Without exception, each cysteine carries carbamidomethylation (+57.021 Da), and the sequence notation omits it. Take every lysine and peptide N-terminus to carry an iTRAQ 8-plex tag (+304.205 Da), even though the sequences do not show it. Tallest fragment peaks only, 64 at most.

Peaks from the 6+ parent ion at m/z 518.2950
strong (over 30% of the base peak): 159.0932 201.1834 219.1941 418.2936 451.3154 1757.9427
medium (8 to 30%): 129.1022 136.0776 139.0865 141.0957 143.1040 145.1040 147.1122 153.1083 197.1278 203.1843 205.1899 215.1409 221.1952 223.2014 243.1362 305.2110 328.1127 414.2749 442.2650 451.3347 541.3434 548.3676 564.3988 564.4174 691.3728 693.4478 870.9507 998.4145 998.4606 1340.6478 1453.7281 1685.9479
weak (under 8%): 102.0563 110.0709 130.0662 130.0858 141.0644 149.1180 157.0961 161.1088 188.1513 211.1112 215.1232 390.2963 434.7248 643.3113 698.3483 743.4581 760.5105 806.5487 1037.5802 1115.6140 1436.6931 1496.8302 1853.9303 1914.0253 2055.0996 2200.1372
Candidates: {"IVSRPEELREEDVGTGAGVLEIK": "very likely"}
Chemical formula: C121[13C]14H230N36[15N]2O44
Calculated mass: 3103.7339 Da
Share of listed intensity explained: 32%
Bond coverage: 10 of 22
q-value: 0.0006
Neutral mass: 3103.726 Da
Fragment matches: 102.06: E immonium; 305.21: tag ion; 390.30: a1; 418.29: b1; 451.32: y1; 564.40: y2; 691.37: b16+++; 693.45: y3; 743.46: b4-NH3; 760.51: b4; 870.95: b12-NH3++; 1115.61: b7; 1496.83: b10-NH3; 1757.94: b12; 1914.03: b14; 2055.10: b16-NH3; 2200.14: b18

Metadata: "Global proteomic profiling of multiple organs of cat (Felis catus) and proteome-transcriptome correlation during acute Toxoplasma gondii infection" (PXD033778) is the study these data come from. The sample was prepared from Felis catus. Recorded for this sample: time: 7 days post-infection. The proteins were cleaved with trypsin. MS instrument: TripleTOF 5600.